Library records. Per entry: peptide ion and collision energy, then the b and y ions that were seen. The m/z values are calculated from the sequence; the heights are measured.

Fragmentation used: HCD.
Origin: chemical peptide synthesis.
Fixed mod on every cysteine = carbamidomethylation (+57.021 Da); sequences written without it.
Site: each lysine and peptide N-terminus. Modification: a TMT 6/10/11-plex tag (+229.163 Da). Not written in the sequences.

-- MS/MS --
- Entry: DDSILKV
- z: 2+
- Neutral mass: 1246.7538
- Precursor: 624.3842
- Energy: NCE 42
345.197 / 41 b1
460.224 / 100 b2
475.344 / 48 y2
547.256 / 77 b3
565.845 / 20 b6++
588.428 / 39 y3
660.340 / 67 b4
701.512 / 8 y4
773.424 / 45 b5
788.544 / 25 y5
903.571 / 13 y6

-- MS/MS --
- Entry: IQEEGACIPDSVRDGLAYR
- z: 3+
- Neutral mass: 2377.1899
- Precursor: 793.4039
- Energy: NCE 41
175.119 / 96 y1
338.182 / 11 y2
343.254 / 60 b1
409.219 / 8 y3
471.313 / 39 b2
475.264 / 3 y8++
518.780 / 73 y9++
522.303 / 6 y4
579.325 / 100 y5
600.355 / 39 b3
624.820 / 9 y11++
694.352 / 20 y6
729.398 / 30 b4
786.419 / 53 b5
825.407 / 6 y15++
857.457 / 43 b6
1017.487 / 23 b7
1018.479 / 21 y18++
1036.553 / 5 y9
1102.546 / 5 b18++
1130.571 / 5 b8

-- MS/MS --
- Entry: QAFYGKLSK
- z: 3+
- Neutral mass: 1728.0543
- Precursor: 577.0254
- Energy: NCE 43
120.081 / 7 F immonium
358.229 / 100 b1
376.276 / 36 y1
429.266 / 55 b2
463.308 / 43 y2
467.328 / 4 y4++
495.839 / 15 y5++
576.334 / 21 b3
577.371 / 90 y6++
633.884 / 6 b7++
650.905 / 13 y7++
677.400 / 3 b8++
686.424 / 30 y8++
739.398 / 12 b4
933.650 / 1 y4
990.671 / 6 y5
1153.734 / 4 y6
1300.803 / 2 y7